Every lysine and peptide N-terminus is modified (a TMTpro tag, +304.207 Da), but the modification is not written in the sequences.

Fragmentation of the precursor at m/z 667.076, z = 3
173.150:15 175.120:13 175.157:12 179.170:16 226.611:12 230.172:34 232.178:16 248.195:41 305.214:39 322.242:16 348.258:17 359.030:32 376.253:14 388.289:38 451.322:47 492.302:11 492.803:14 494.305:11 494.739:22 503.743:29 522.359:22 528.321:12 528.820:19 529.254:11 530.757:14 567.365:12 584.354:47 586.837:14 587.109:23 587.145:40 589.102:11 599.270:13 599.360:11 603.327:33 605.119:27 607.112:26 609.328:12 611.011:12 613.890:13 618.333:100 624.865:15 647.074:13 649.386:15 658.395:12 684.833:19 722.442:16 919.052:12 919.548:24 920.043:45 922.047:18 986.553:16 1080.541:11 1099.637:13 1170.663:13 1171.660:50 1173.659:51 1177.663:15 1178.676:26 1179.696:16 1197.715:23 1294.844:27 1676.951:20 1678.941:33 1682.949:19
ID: YKLTYAEAK
Confidence in the match: 0.90
Modified residues: only the fixed ones | Formula: C75[13C]21H154N14[15N]6O24 | Theoretical neutral mass: 1998.1971 Da | Intensity explained: 11% | Backbone bonds with an ion: 5 of 8 | From protein: Tumor necrosis factor-inducible gene 6 protein (Tnfaip6, O08859) | Residues: 47-55 | Stretches of unproven order: Y1-K2, T4-Y5, A6-E7
Fragment annotation: [(305.214, "cleaved tag"), (451.322, "y1+"), (522.359, "y2+"), (722.442, "y4+"), (986.553, "y6+"), (1099.637, "y7+")]

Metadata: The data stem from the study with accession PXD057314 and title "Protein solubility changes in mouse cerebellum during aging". The sample originates from Mus musculus. The study examines how protein solubility in mouse cerebellum changes with age, profiling soluble and insoluble (insolubilome) tissue fractions. Samples were pooled in one 18-plex TMT set, and each run is one basic pH reverse phase fraction of that pooled mix. Sample details: run type: fraction series; material: cerebellum; fraction: 30. Protease for the digest: trypsin. Instrument: Orbitrap Exploris 480, HCD.